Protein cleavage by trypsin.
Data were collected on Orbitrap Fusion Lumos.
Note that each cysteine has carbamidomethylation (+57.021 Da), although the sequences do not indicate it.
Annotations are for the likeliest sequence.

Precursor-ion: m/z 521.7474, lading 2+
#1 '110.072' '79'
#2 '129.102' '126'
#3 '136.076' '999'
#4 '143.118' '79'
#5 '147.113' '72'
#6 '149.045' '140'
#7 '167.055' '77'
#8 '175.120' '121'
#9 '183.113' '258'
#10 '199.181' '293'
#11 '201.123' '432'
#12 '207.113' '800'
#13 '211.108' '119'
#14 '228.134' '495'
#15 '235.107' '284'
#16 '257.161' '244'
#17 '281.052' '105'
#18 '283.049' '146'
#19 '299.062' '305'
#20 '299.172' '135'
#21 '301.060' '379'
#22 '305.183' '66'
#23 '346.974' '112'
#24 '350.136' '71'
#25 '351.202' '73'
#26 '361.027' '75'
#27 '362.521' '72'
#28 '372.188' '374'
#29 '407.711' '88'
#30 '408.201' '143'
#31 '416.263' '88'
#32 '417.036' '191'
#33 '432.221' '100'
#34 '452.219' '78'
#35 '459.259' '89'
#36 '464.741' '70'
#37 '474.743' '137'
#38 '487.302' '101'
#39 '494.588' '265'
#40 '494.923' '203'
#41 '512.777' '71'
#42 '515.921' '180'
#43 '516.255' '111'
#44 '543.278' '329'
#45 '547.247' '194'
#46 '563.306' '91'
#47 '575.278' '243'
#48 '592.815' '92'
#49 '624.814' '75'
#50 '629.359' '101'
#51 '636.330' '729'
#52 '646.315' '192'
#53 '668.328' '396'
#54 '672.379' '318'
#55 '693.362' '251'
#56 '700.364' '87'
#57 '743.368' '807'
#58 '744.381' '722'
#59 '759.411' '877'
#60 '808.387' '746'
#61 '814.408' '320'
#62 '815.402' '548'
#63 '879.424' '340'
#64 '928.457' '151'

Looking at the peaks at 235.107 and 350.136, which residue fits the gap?
The spacing of 115.029 matches aspartate (D), whose residue mass is 115.027.

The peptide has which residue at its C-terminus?
Lysine (K).

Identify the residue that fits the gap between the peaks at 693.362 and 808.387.
Measured gap 115.025 versus residue mass 115.027: a match to aspartate (D).

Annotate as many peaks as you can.
147.113 (y_1 +K); 305.183 (y_3 +SA); 452.219 (y_4 +M[Oxidation]); 693.362 (y_7 +GLA); 808.387 (y_8 +D); 879.424 (y_9 +A); 235.107 (b_2 +YA); 350.136 (b_3 +D); 129.102 (y_1-H2O); 201.123 (y_2-NH3); 459.259 (y_5-CH4SO); 629.359 (y_7-CH4SO); 207.113 (a_2); 136.076 (imm. Y)

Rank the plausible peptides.
YADGLAM[Oxidation]SAK 99%

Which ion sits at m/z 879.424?
At m/z 879.424: y_9, corresponding to the last 9 residues (ADGLAMSAK), charge 1+.